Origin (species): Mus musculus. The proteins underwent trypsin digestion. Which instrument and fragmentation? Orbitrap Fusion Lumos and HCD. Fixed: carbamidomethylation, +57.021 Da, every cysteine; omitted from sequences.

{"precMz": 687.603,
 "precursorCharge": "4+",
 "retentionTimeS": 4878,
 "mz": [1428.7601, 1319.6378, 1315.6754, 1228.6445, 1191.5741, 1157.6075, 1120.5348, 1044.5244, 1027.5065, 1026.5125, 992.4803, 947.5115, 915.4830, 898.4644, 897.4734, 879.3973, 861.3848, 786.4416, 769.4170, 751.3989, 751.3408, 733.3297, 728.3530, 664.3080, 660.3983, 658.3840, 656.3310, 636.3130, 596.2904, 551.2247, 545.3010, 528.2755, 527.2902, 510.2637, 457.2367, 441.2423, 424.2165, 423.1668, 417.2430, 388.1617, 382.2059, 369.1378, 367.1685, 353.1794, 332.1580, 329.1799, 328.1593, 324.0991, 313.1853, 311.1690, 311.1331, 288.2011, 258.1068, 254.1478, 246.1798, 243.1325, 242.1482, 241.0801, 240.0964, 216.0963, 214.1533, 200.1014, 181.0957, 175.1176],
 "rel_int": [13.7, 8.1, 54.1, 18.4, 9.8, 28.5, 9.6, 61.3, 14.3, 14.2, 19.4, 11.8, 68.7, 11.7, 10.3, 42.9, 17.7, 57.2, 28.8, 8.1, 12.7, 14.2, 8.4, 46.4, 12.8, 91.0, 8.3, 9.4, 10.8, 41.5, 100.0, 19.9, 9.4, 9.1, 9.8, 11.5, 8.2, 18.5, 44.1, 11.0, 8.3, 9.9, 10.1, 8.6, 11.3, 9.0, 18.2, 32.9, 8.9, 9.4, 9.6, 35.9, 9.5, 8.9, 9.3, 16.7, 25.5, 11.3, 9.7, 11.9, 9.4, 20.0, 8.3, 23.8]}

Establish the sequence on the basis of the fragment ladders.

The precursor at m/z 687.603 with charge 4+ has a neutral mass of 2746.383 Da.

Stepping through the y ions from the C-terminus, beginning from water plus a proton (19.018):
y1 175.1176: +156.0998 = R
y2 288.2011: +113.0835 = L/I
y3 417.2430: +129.0419 = maybe E
y4 545.3010: +128.0580 = Q
y5 658.3840: +113.0830 = L/I
y6 786.4416: +128.0576 = Q
y7 915.4830: +129.0414 = E
y8 1044.5244: +129.0414 = E
y9 1157.6075: +113.0831 = L/I
y10 1228.6445: +71.0370 = A
y11 1315.6754: +87.0309 = S
y12 1428.7601: +113.0847 = L/I
From the last y ion to the intact peptide (MH+): 1318.63 = an open gap

In the b series, reading runs from the N-terminus and begins at a proton (1.007):
b2 324.0991: +323.0918 = maybe C(+57.02) + Y; order not shown
b3 423.1668: +99.0677 = V
b4 551.2247: +128.0579 = Q
b5 664.3080: +113.0833 = L/I
b6 751.3408: +87.0328 = S
b7 879.3973: +128.0565 = Q
b8 992.4803: +113.0830 = L/I
b9 1120.5348: +128.0545 = Q
b10 1191.5741: +71.0393 = A
b11 1319.6378: +128.0637 = Q

That gives (323.0918 Da)VQLSQLQAQLSALEEQLQ(129.0419 Da)LR; these steps do not settle the rest. Leu and Ile weigh the same, so both are written L.

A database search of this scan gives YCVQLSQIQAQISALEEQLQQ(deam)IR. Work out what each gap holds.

The gap of 323.0918 is YC(cam), calculated 323.094.
The gap of 129.0419 is Q(deam), calculated 129.043.
Its calculated mass is 2746.396 Da, and the precursor gives 2746.383.

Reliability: 98%
Peak identities: y1 175.1176, y2 288.2011, y3 417.2430, y4 545.3010, y5 658.3840, y6 786.4416, y7 915.4830, y8 1044.5244, y9 1157.6075, y10 1228.6445, y11 1315.6754, y12 1428.7601, b2 324.0991, b3 423.1668, b4 551.2247, b5 664.3080, b6 751.3408, b7 879.3973, b8 992.4803, b9 1120.5348, b10 1191.5741, b11 1319.6378, y4-H2O 527.2902, y4-NH3 528.2755, y6-NH3 769.4170, y7-H2O 897.4734, y7-NH3 898.4644, y8-H2O 1026.5125, y8-NH3 1027.5065, b6-H2O 733.3297, b7-H2O 861.3848, a5 636.3130, int QA 200.1014, int QL-CO 214.1533, int SQ 216.0963, int EQ-H2O 240.0964, int QL 242.1482, int LE 243.1325, int EQ 258.1068, int QLS-H2O 311.1690, int IQA 313.1853, int QAQ 328.1593, int QLS 329.1799, int CVQ 388.1617, int QIQA 441.2423, int QLSQ 457.2367